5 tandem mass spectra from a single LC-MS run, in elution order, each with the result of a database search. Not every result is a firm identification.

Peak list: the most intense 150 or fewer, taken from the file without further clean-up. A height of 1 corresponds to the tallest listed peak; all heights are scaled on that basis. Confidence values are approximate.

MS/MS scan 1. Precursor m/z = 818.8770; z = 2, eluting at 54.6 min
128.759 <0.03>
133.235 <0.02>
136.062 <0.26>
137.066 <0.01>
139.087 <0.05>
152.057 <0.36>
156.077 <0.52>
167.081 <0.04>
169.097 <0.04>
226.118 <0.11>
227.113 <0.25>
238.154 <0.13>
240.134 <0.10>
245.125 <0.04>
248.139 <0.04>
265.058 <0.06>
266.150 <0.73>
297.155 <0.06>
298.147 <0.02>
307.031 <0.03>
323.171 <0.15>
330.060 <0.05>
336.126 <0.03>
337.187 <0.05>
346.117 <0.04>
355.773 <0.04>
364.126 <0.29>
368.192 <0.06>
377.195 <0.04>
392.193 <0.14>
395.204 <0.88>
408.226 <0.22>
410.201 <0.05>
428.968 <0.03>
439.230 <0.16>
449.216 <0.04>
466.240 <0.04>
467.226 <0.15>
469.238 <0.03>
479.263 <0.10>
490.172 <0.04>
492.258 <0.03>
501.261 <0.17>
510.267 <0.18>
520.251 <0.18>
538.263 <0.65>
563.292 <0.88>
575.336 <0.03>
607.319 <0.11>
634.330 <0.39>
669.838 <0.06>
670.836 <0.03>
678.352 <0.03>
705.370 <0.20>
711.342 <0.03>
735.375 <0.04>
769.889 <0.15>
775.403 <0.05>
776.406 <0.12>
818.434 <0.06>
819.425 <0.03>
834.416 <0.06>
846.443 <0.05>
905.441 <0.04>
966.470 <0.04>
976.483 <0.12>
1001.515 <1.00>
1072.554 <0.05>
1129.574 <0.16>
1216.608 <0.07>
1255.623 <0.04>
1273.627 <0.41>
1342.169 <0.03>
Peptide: APAGPS(+79.97)LEETSVSSPK
Match probability: 90%
Intensity explained: 6%
Ion assignments:
b2+ 169.097
b3+ 240.134
b4+ 297.155
y7+ 705.370
precursor-H3PO4++ 769.889
y8+ 834.416

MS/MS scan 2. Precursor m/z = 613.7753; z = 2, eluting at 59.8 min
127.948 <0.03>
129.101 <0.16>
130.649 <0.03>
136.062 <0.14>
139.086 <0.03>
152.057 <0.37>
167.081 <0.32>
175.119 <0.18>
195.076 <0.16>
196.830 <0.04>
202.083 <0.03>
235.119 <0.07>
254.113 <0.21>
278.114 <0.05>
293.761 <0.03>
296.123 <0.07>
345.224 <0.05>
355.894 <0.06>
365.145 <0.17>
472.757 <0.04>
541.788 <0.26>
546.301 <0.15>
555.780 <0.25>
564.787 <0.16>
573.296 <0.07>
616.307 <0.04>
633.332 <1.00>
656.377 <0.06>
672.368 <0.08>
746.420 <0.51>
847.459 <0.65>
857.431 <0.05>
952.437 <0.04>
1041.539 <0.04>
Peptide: DS(+79.97)PTLSNSGIR
Match probability: 99%
Intensity explained: 50%
Ion assignments:
y1+ 175.119
int(SN) 202.083
y3+ 345.224
y9++ 472.757
y5+ 546.301
precursor-H3PO4++ 564.787
y6-NH3+ 616.307
y6+ 633.332
y7+ 746.420
y8+ 847.459

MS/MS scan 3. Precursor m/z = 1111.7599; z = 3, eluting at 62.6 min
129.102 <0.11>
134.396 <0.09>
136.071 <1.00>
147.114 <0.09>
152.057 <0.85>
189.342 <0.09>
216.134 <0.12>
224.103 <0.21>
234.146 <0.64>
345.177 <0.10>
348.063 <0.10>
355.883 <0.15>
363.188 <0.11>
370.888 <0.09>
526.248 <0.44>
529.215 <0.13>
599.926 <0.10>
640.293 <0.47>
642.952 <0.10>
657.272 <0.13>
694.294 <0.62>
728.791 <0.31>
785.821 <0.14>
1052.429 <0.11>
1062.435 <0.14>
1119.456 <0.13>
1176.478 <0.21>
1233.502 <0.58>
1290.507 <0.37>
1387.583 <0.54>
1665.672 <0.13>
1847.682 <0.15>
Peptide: GYNHGQGSYSYSNSYNS(+79.97)PGGGGGSDYNYESK
Match probability: 80%
Not ruled out: GYNHGQGS(+79.97)YSYSNSYNSPGGGGGSDYNYESK (prob. 5%); GYNHGQGSYS(+79.97)YSNSYNSPGGGGGSDYNYESK (prob. 5%)
These differ only in where the modification sits.
Ion assignments for the first candidate:
y1-H2O+ 129.102
y1+ 147.114
y2-H2O+ 216.134
y2+ 234.146
y3-H2O+ 345.177
y3+ 363.188
y4+ 526.248
b5+ 529.215
y5+ 640.293
b6+ 657.272
y14++ 694.294
y15-H3PO4++ 728.791
y16-H3PO4++ 785.821
y9+ 1062.435
y10+ 1119.456
y11+ 1176.478
y12+ 1233.502
y13+ 1290.507
y14+ 1387.583
b15+ 1665.672

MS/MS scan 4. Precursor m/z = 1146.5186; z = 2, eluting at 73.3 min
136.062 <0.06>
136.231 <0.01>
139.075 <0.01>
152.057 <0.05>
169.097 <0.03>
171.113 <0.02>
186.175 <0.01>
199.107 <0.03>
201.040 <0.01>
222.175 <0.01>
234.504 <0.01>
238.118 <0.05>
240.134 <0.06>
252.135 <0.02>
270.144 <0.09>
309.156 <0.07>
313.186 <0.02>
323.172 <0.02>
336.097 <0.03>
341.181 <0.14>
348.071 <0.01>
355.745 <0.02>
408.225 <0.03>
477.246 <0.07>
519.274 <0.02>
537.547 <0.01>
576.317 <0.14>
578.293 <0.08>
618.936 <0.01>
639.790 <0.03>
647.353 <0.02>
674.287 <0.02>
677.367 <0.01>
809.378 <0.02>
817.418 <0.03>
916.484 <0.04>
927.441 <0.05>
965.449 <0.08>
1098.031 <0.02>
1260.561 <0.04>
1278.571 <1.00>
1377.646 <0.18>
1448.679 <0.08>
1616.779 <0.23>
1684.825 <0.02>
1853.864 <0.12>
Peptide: TPAAPAS(+79.97)PAAVPSEGSGGSTTGWR
Match probability: 90%
Intensity explained: 78%
Ion assignments:
int(PA) 169.097
a2+ 171.113
b2+ 199.107
int(PAA) 240.134
b3-H2O+ 252.135
b3+ 270.144
a4+ 313.186
b4-H2O+ 323.172
int(PAS(+79.97)) 336.097
b4+ 341.181
int(PAAPA) 408.225
y4+ 519.274
b7-H3PO4+ 578.293
y13++ 639.790
b10-H3PO4+ 817.418
b11-H3PO4+ 916.484
y20-H3PO4++ 927.441
y10+ 965.449
y13-H2O+ 1260.561
y13+ 1278.571
y14+ 1377.646
y15+ 1448.679
y17+ 1616.779
y20-H3PO4+ 1853.864

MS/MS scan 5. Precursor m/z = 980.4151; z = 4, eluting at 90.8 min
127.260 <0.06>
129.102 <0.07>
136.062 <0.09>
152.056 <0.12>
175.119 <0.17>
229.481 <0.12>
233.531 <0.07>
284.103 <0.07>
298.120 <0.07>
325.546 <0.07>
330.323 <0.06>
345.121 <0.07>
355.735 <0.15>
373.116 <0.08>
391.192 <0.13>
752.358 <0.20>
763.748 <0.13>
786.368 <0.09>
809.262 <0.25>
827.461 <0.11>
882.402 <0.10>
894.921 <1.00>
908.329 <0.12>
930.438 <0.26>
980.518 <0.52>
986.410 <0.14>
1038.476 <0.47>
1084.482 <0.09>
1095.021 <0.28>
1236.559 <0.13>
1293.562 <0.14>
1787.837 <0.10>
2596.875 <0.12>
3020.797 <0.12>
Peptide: HETS(+79.97)DHEAEEPDC(+57.02)IISEAPTSPLGHLTSEYDTDR
Match probability: 60%
Not ruled out: HET(+79.97)SDHEAEEPDC(+57.02)IISEAPTSPLGHLTSEYDTDR (prob. 30%)
These differ only in where the modification sits.
Ion assignments for the first candidate:
y1+ 175.119
int(PDC(+57.02)) 373.116
y3+ 391.192
y13++ 752.358
b13++ 809.262
y16++ 894.921
y17++ 930.438
y8+ 986.410
y19++ 1038.476
y20++ 1095.021
y10+ 1236.559
y11+ 1293.562

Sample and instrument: Organism: Homo sapiens. Conditions of this sample: strain: Nalm-6; material: leukaemia cells isolated from co-culture; health: acute lymphoblastic leukaemia; medium: RPMI 1640 with 10% FBS; extract: phosphopeptides (TiO2 enrichment). Digestion enzyme: trypsin. The experiment used Q Exactive as its mass spectrometer.